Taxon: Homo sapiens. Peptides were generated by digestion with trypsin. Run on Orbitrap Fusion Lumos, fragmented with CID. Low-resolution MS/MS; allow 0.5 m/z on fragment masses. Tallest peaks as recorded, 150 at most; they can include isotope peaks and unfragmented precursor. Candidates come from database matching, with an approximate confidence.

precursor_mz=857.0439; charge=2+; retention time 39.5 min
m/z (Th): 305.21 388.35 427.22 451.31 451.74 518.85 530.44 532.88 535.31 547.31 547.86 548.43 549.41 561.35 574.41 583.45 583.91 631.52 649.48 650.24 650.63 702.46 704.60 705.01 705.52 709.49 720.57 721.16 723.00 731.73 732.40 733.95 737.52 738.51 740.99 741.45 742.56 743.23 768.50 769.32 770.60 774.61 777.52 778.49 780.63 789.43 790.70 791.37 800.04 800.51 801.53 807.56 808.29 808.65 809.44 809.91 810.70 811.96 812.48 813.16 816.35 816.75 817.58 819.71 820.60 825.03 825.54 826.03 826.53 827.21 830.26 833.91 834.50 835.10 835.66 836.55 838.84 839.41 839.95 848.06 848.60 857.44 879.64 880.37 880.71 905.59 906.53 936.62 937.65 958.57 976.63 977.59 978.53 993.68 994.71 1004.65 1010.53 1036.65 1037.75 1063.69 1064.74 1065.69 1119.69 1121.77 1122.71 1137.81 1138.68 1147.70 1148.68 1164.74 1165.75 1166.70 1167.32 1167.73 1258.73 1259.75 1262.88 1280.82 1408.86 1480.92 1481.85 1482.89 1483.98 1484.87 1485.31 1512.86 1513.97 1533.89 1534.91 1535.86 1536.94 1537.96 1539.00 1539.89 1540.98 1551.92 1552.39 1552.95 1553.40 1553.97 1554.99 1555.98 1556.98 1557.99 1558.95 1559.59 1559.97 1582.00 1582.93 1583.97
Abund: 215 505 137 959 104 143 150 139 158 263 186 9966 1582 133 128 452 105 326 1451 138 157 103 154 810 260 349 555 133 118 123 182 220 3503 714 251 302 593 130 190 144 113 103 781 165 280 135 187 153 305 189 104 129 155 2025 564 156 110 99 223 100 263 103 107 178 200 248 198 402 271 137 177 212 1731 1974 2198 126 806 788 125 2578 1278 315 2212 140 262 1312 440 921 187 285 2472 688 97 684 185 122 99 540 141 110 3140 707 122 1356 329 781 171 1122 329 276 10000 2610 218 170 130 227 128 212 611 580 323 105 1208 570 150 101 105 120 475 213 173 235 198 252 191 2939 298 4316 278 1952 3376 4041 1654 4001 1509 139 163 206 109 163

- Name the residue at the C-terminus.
  K, lysine.

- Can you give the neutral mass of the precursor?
  Result 1712.073 Da; calc: (m/z − 1.00728) × 2.

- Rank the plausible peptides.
  (tmtpro)-K(tmtpro)AAGGATPK(tmtpro)
Estimated probability: 99%
Not ruled out: none close

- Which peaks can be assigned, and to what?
  451.31 y(1) +K(tmtpro), 548.43 y(2) +P, 649.48 y(3) +T, 720.57 y(4) +A, 777.52 y(5) +G, 834.50 y(6) +G, 905.59 y(7) +A, 976.63 y(8) +A, 737.52 b(1) +(tmtpro)-K(tmtpro), 808.65 b(2) +A, 879.64 b(3) +A, 936.62 b(4) +G, 993.68 b(5) +G, 1064.74 b(6) +A, 1165.75 b(7) +T, 631.52 y(3)-H2O, 958.57 y(8)-H2O, 1147.70 b(7)-H2O, 709.49 a(1), 780.63 a(2), 1137.81 a(7), 848.06 parent-H2O 2+, 549.41 y(2) isotope, 738.51 b(1) isotope, 778.49 y(5) isotope, 906.53 y(7) isotope, 937.65 b(4) isotope, 977.59 y(8) isotope, 994.71 b(5) isotope, 1065.69 b(6) isotope, 1166.70 b(7) isotope

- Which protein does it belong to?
  Histone H1.2 (H1-2, P16403), residues 140 to 148.

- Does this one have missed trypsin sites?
  Cleavage did not occur after K1; the total is 1.